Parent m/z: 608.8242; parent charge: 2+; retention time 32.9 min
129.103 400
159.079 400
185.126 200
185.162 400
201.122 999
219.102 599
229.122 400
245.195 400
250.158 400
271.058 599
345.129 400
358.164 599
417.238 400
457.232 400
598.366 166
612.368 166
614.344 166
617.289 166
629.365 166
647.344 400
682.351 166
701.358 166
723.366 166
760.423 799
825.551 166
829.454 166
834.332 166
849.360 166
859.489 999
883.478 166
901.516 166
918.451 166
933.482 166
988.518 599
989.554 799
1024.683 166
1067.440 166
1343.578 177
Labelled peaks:
201.122  a2
229.122  b2
358.164  b3
417.238  y3
457.232  b4
647.344  y5
760.423  y6
859.489  y7
988.518  y8
Top hit: DLEVITEELR (confidence 0.99)
Elemental formula: C52H89N13O20 | Calculated mass: 1215.6347 Da | Precursor error: -0.7 ppm | Backbone bonds with an ion: 5 of 9 | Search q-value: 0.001 | Taxon: Cicer arietinum

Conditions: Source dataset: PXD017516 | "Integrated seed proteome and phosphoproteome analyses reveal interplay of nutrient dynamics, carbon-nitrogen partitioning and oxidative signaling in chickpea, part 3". Source organism: Cicer arietinum. Protein cleavage by trypsin. Measurements were performed with TripleTOF 6600 as the instrument.